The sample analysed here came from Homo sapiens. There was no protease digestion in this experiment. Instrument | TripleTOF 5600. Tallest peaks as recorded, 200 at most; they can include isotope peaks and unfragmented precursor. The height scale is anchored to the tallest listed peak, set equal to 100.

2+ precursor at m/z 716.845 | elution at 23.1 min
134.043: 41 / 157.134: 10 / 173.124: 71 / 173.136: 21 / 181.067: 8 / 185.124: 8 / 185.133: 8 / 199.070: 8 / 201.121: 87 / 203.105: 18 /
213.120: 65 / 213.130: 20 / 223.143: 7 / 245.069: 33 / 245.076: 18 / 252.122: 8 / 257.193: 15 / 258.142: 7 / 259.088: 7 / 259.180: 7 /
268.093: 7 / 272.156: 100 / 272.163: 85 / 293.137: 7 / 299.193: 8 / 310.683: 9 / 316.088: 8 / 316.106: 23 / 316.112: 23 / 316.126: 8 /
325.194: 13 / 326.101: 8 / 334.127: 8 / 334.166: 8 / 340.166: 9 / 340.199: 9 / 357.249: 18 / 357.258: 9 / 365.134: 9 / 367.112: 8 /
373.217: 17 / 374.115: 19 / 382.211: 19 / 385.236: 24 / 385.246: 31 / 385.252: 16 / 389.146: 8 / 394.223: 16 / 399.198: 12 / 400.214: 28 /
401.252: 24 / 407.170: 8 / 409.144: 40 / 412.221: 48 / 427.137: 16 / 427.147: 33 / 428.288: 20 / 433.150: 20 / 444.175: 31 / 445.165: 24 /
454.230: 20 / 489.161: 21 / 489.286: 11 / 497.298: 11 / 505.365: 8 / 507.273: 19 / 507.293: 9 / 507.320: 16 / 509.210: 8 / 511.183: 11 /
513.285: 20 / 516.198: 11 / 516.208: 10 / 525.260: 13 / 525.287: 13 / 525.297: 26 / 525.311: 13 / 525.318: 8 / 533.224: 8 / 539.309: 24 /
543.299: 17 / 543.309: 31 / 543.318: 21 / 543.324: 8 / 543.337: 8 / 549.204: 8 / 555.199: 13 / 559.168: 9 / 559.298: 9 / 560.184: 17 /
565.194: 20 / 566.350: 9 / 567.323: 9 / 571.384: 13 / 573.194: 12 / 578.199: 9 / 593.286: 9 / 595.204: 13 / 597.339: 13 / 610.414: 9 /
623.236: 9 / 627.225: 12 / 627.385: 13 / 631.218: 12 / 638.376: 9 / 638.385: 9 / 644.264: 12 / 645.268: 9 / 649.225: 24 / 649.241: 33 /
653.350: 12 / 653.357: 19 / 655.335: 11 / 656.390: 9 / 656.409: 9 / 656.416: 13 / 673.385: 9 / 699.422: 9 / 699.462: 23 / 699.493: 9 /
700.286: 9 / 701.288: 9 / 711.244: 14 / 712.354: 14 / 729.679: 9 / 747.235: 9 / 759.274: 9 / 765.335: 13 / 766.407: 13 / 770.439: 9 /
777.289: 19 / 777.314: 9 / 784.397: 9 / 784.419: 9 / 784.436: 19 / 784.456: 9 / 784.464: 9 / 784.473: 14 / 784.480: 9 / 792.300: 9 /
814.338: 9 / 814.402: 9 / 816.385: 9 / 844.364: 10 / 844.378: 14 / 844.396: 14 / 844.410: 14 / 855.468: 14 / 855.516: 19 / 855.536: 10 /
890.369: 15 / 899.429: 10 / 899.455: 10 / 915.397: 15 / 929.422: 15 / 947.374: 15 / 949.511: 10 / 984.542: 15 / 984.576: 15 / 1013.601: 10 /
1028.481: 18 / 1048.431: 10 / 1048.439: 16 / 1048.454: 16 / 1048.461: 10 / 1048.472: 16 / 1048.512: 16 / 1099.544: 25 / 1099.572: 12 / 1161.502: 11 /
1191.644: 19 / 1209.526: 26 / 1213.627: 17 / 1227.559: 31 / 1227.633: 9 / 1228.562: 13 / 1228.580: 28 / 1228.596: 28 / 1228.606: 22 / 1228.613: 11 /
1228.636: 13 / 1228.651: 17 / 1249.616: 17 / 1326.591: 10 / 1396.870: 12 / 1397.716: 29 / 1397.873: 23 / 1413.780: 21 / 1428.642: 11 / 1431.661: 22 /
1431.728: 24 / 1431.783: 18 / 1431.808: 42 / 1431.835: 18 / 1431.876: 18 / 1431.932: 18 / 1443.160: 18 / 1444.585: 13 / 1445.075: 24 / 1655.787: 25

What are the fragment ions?
134.043 y1+; 201.121 b2+; 272.163 b3+; 316.112 y3-H2O+; 334.127 y3+; 357.249 a4+; 385.246 b4+; 525.297 b6-H2O+; 543.318 b6+; 560.184 y5-H2O+; 578.199 y5+; 631.218 y6-H2O+; 638.385 b7-H2O+; 649.225 y6+; 656.390 b7+; 759.274 y7-H2O+; 777.289 y7+; 784.456 b8+; 890.369 y8+; 984.542 b10+; 1048.439 y10+; 1099.544 b11+; 1161.502 y11+; 1228.606 b12+

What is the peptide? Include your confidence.
SLAITGLQAEDEAD
Probability: 99%

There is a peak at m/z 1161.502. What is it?
m/z 1161.502 is y11+: the last 11 residues (ITGLQAEDEAD), charge 1+.

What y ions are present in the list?
y1, y3, y5, y6, y7, y8, y10 and y11.